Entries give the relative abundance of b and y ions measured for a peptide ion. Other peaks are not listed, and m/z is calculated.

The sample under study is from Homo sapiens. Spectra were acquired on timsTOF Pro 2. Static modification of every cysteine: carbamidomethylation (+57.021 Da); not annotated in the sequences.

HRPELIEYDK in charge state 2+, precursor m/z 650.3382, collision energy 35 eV
425.203, 266 = y3; 520.263, 999 = b4; 554.246, 495 = y4; 633.347, 647 = b5; 746.431, 428 = b6
875.473, 866 = b7; 1006.509, 504 = y8; 1038.537, 552 = b8; 1153.564, 228 = b9

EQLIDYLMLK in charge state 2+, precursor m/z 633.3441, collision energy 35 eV
258.108, 985 = b2; 260.197, 469 = y2; 371.193, 521 = b3; 391.237, 421 = y3; 504.321, 344 = y4
667.385, 382 = y5; 782.412, 645 = y6; 875.451, 363 = b7; 895.496, 359 = y7; 1008.580, 999 = y8

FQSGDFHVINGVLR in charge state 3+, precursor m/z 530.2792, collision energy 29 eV
276.134, 231 = b2; 288.203, 212 = y2; 410.175, 286 = b7^2+; 444.293, 253 = y4; 454.277, 182 = y8^2+
527.811, 171 = y9^2+; 535.215, 210 = b5; 558.336, 237 = y5; 585.325, 201 = y10^2+; 613.836, 280 = y11^2+
657.352, 999 = y12^2+; 671.420, 422 = y6; 682.283, 191 = b6; 721.381, 289 = y13^2+; 770.488, 569 = y7
907.547, 33 = y8; 1054.616, 139 = y9

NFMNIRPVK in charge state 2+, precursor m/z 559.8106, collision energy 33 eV
262.119, 433 = b2; 393.159, 163 = b3; 499.335, 293 = y4; 507.202, 301 = b4; 612.419, 217 = y5
620.286, 301 = b5; 726.462, 999 = y6; 776.387, 208 = b6; 857.503, 740 = y7; 972.508, 118 = b8
1004.571, 208 = y8

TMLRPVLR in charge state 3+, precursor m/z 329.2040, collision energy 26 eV
288.203, 187 = y2; 377.258, 351 = y6^2+; 387.271, 272 = y3; 442.779, 594 = y7^2+; 484.324, 999 = y4
502.281, 146 = b4; 640.425, 102 = y5; 753.509, 59 = y6

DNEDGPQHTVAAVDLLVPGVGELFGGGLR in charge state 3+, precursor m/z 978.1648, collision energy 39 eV
402.246, 423 = y4; 459.267, 599 = y5; 579.817, 999 = y12^2+; 606.336, 441 = y6; 618.268, 658 = b12^2+
629.351, 705 = y13^2+; 719.420, 529 = y7; 725.316, 917 = b14^2+; 781.858, 411 = b15^2+; 838.400, 511 = b16^2+
848.462, 335 = y8; 849.483, 235 = y17^2+; 887.934, 652 = b17^2+; 905.484, 311 = y9; 1093.454, 482 = b10
1158.627, 793 = y12; 1164.492, 153 = b11; 1235.529, 405 = b12; 1257.695, 476 = y13; 1370.779, 135 = y14
1675.792, 300 = b16

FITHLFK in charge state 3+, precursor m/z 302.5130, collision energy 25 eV
294.181, 993 = y2; 407.265, 439 = y3; 499.266, 319 = b4; 544.324, 999 = y4; 645.372, 481 = y5

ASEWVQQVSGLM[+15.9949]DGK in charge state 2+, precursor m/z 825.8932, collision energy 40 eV
319.161, 932 = y3; 466.197, 549 = y4; 474.198, 549 = b4; 573.267, 350 = b5; 636.302, 824 = y6
701.325, 408 = b6; 723.334, 450 = y7; 822.403, 408 = y8; 950.461, 658 = y9; 1078.520, 999 = y10
1177.588, 591 = y11